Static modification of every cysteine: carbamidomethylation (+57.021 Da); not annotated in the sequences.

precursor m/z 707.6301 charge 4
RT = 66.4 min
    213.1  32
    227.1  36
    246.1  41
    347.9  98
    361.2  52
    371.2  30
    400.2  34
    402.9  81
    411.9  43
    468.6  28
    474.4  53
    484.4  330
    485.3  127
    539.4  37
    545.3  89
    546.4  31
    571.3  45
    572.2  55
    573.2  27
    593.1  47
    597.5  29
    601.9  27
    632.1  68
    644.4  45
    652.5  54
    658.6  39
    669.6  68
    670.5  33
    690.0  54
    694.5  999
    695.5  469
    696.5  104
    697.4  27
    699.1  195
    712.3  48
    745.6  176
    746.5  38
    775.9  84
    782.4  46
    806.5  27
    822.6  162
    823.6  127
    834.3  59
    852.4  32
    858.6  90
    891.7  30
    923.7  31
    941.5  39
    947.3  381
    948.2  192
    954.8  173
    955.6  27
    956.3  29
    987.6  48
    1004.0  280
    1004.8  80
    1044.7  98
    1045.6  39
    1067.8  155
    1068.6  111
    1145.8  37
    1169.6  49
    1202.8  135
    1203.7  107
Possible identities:
  ILWDNAYGLHHLTDNEIQPLPVLR - 90%
Mods: none
Elemental formula: C130H199N35O36
Theoretical neutral mass: 2826.4817 Da
Share of listed intensity explained: 48%
Cleavages seen: 7 of 23
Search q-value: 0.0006
From protein: Aminotransferase (H641_09320, U1GA28)
Position in protein: 212-235
Organism: Cutibacterium granulosum
Measured neutral mass: 2826.491 Da
Residues whose order the peaks leave open: W3-L9, H10-E16, P21-R24
Peak labels: 484.4 [y_4]; 597.5 [y_5]; 694.5 [y_6]; 347.9 [y_6++]; 822.6 [y_7]; 411.9 [y_7++]; 891.7 [y_15++]; 227.1 [b_2]; 947.3 [b_16++]; 1067.8 [b_18++]; 745.6 [y_13-H2O++]; 858.6 [b_7-H2O]; 485.3 [y_4 iso1]; 695.5 [y_6 iso1]

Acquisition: Derived from Cutibacterium granulosum DSM 20700. Cleaved with trypsin. Peptides were fragmented with CID and the spectra were recorded on Orbitrap Fusion Lumos. Fragment masses are of low resolution, good to about 0.5 m/z.